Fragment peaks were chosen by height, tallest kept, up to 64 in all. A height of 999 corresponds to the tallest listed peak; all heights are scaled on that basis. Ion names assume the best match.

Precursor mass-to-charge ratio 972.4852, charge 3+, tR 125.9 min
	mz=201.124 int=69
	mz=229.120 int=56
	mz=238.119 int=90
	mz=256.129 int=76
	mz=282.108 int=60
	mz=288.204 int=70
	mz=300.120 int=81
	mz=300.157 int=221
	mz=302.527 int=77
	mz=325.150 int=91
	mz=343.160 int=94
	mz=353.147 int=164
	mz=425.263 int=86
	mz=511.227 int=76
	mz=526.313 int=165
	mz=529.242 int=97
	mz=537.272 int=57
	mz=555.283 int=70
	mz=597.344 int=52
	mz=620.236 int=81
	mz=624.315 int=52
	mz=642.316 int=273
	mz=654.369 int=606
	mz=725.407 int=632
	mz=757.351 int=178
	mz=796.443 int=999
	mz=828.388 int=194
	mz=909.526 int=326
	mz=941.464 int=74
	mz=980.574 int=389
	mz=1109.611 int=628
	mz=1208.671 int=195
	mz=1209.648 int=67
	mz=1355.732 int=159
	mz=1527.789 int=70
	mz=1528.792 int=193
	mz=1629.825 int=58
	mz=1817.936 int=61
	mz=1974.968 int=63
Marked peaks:
| m/z | ion |
|---|---|
| 288.204 | y(2) |
| 425.263 | y(3) |
| 526.313 | y(4) |
| 597.344 | y(5) |
| 654.369 | y(6) |
| 725.407 | y(7) |
| 796.443 | y(8) |
| 909.526 | y(9) |
| 980.574 | y(10) |
| 1109.611 | y(11) |
| 1208.671 | y(12) |
| 1355.732 | y(13) |
| 1527.789 | y(15) |
| 1974.968 | y(20) |
| 300.157 | b(3) |
| 555.283 | b(6) |
| 642.316 | b(7) |
| 828.388 | b(8) |
| 941.464 | b(9) |
| 537.272 | b(6)-18 |
| 201.124 | IS internal |
| 229.120 | ID internal |
| 238.119 | PSA-18 internal |
| 256.129 | PSA internal |
| 282.108 | DPS-18 internal |
| 300.120 | DPS internal |
| 343.160 | PSAS internal |
| 529.242 | PSASW internal |
Potential peptides:
- AIDPSASWISAGMTGDFVEAIAAGATHLR, fair, 65%
- AVEPSASWISAGMTGDFVEAIAAGATHLR, speculative, 25%
Observed mass: 2914.434 Da

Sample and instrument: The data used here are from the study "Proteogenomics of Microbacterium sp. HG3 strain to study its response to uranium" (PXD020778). The material is from Microbacterium sp. Proteolysis: trypsin. Measurements were performed with Q Exactive HF as the instrument.